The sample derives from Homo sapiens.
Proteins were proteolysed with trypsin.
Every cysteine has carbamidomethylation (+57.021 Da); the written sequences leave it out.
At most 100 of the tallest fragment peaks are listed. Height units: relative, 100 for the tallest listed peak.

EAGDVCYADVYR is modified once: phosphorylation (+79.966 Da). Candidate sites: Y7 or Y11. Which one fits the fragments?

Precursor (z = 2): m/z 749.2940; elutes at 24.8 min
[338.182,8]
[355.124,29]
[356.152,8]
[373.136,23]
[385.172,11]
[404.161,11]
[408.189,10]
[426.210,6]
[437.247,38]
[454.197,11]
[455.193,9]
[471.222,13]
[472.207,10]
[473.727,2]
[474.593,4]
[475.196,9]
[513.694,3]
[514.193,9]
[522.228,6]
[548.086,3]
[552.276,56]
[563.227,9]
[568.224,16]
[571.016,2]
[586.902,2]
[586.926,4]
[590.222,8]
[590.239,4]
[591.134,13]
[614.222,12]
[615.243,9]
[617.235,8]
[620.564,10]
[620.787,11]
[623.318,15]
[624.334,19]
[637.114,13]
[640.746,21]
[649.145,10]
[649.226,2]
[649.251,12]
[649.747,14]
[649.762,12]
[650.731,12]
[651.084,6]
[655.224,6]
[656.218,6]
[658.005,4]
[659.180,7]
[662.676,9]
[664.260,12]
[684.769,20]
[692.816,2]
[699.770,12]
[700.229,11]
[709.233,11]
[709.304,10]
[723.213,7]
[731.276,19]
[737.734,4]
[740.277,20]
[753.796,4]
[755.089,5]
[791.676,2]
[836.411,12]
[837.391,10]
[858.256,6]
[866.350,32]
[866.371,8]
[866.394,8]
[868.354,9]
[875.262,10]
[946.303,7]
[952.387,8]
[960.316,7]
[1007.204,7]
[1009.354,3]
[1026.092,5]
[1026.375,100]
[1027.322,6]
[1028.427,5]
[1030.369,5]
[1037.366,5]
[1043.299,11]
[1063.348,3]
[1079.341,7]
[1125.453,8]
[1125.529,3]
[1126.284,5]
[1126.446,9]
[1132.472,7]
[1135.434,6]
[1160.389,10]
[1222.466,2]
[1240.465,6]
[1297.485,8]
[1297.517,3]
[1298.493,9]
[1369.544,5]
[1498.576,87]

The modified site is Y7, giving EAGDVCY[+79.9663]ADVYR. The evidence from y3 at 437.247, y4 at 552.276 and y5 at 623.318 fits Y7 and not Y11.

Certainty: confident
Peaks accounted for: 1026.375 y7 | 552.276 y4 | 437.247 y3 | 866.350 y6 | 355.124 b4-H2O | 373.136 b4 | 640.746 y10-NH3++ | 740.277 prec-H2O++ | 684.769 y11++ | 623.318 y5 | 649.747 y10++ iso1 | 649.251 y10++ | 614.222 b6-H2O | 454.197 b5-H2O | 1043.299 b9-H2O | 1160.389 b10 | 472.207 b5 | 875.262 b7 | 1298.493 y10 iso1 | 563.227 y8++ | 1126.446 y8 iso1 | 1125.453 y8 | 338.182 y2 | 1297.485 y10 | 946.303 b8 | 1240.465 y9 | 1009.354 y7-NH3 | 513.694 y7++ | 1222.466 y9-H2O